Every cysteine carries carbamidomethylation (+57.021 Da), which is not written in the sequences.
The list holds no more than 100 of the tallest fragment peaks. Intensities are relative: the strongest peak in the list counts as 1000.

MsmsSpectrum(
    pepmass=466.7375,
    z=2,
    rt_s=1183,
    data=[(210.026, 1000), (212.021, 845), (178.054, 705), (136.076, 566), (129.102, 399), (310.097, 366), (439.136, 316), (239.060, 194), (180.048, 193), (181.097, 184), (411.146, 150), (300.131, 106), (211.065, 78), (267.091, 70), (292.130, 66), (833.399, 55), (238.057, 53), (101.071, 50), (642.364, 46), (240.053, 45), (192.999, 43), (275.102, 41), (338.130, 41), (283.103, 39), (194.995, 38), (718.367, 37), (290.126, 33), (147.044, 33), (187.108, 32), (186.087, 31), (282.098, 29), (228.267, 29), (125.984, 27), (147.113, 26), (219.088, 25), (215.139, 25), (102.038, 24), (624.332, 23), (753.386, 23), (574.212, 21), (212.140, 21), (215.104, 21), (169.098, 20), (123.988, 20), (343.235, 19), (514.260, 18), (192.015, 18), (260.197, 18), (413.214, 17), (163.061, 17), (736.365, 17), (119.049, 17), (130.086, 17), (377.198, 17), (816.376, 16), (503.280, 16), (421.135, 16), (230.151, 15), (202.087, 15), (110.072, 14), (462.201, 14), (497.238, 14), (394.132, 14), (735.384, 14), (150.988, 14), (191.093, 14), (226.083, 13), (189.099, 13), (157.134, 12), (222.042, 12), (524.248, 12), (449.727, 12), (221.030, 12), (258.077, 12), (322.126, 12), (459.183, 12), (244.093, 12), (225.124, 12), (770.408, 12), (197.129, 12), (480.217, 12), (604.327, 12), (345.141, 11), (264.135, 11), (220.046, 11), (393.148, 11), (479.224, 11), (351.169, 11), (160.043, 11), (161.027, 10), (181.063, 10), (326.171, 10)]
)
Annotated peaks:
129.102  y(1)-H2O+
130.086  y(1)-NH3+
147.113  y(1)+
187.108  a(2)+
215.104  b(2)+
260.197  y(2)+
503.280  y(4)+
604.327  y(5)+
718.367  y(6)+
816.376  y(7)-NH3+
833.399  y(7)+
Best match: VDNTNEIK
Confidence: fairly high, 90%
Modifications: none
Elemental formula: C38H65N11O16
Calculated mass: 931.4611 Da
Error: -0.7 ppm
Bonds covered: 6 of 7

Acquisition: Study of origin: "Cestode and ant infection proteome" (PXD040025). The sample was prepared from Temnothorax nylanderi. enzyme=trypsin. Acquisition details: instrument Q Exactive HF, fragmentation HCD.